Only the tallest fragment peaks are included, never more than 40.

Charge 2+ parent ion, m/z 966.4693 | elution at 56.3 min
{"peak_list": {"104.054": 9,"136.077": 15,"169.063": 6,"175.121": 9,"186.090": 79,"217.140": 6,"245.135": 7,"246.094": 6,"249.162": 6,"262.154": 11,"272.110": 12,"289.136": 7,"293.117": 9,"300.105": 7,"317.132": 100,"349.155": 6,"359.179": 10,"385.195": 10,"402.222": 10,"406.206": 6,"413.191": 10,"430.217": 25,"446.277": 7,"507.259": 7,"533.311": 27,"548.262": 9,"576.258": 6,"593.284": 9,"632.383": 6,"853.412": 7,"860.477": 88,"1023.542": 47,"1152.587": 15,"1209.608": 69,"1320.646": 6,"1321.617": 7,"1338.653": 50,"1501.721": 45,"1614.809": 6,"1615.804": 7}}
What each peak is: 175.121 y1, 262.154 y2, 446.277 y4, 533.311 y5, 632.383 y6, 860.477 y8, 1023.542 y9, 1152.587 y10, 1209.608 y11, 1338.653 y12, 1501.721 y13, 1614.809 y14, 186.090 b2, 317.132 b3, 430.217 b4, 593.284 b5, 1320.646 y12-H2O, 1321.617 y12-NH3, 169.063 b2-NH3, 300.105 b3-NH3, 413.191 b4-NH3, 576.258 b5-NH3, 289.136 a3, 402.222 a4, 217.140 int(ML-CO), 245.135 int(ML), 246.094 int(NM), 293.117 int(YE), 359.179 int(NML), 406.206 int(LYE), 104.054 immonium M, 136.077 immonium Y, 1615.804 y14 isotope
Candidate: ANMLYEGEYPMVSALSR selected as M+1 (0.90)
Chemical formula: C84H131N21O27S2 | Share of listed intensity explained: 93% | Bonds covered: 13 of 16 | Neutral mass: 1930.924 Da (M+1 peak) | Residues the ladder does not order: A1-N2, P10-M11, A14-L15

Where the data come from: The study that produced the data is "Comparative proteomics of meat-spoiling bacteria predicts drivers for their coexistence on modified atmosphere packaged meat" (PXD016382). The sample: material: bacterial cells; medium: meat simulation medium; time: exponential growth phase. The digestion used trypsin. Which instrument and fragmentation? Q Exactive HF-X and HCD.